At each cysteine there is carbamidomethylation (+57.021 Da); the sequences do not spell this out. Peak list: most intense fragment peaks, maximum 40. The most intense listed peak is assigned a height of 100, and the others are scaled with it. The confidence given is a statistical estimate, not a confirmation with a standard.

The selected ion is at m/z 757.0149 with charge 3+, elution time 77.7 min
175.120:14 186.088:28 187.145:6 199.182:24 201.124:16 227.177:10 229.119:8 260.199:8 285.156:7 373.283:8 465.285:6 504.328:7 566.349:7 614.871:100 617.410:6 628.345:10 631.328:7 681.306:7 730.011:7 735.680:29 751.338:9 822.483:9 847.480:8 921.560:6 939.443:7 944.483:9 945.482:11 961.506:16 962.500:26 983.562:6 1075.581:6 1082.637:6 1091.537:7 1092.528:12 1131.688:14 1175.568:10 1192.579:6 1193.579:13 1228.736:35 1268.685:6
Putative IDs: no confident match
Observed mass: 2268.023 Da

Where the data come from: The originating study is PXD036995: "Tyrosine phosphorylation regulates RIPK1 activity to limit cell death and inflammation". Origin (species): Homo sapiens. The study asks how tyrosine phosphorylation of RIPK1 regulates TNF-induced cell death and inflammation. For the proteomics part, Flag-tagged human RIPK1 was overexpressed in HEK293T cells and immunoprecipitated to identify associated proteins, including candidate kinases, by LC-MS/MS of excised gel bands. Recorded for this sample: strain: HEK293T; material: cells; genotype: overexpression of Flag-tagged human RIPK1; treatment: anti-Flag pull-down of Flag-RIPK1; extract: anti-Flag immunoprecipitate, in-gel tryptic digest. Proteolysis: trypsin. Peptides were fragmented with HCD and the spectra were recorded on Orbitrap Fusion.